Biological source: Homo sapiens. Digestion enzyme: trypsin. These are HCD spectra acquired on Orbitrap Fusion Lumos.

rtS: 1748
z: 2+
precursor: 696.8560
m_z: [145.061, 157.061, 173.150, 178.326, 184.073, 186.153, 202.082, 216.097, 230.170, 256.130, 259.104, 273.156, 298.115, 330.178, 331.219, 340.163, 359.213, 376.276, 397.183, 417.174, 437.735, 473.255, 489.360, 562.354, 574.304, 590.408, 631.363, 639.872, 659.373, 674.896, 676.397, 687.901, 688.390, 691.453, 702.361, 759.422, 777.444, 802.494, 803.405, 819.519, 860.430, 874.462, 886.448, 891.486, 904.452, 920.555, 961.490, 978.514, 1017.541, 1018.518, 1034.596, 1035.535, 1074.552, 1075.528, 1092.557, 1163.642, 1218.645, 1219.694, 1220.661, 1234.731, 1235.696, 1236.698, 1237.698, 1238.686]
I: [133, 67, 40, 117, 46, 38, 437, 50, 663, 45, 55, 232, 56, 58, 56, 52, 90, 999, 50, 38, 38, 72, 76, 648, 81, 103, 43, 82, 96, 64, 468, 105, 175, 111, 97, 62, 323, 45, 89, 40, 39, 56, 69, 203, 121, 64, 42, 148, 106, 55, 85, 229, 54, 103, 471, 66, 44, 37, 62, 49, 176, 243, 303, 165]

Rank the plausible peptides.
{"SGGVGGSNTNWK[+229.1629]": 0.99}

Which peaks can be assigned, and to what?
376.276 -> y1 | 562.354 -> y2 | 676.397 -> y3 | 777.444 -> y4 | 891.486 -> y5 | 978.514 -> y6 | 1035.535 -> y7 | 1092.557 -> y8 | 145.061 -> b2 | 202.082 -> b3 | 659.373 -> y3-17 | 759.422 -> y4-18 | 874.462 -> y5-17 | 961.490 -> y6-17 | 1017.541 -> y7-18 | 1018.518 -> y7-17 | 1074.552 -> y8-18 | 1075.528 -> y8-17 | 184.073 -> b3-18 | 340.163 -> b5-18 | 397.183 -> b6-18 | 216.097 -> int NT | 259.104 -> int GSN | 417.174 -> int SNTN | 230.170 -> tag ion

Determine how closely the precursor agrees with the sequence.
That is an error of -1.6 ppm, since the calculated m/z is 696.8571.

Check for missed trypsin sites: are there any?
None present.

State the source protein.
Replication protein A 70 kDa DNA-binding subunit (RPA1, P27694), residues 432 to 443.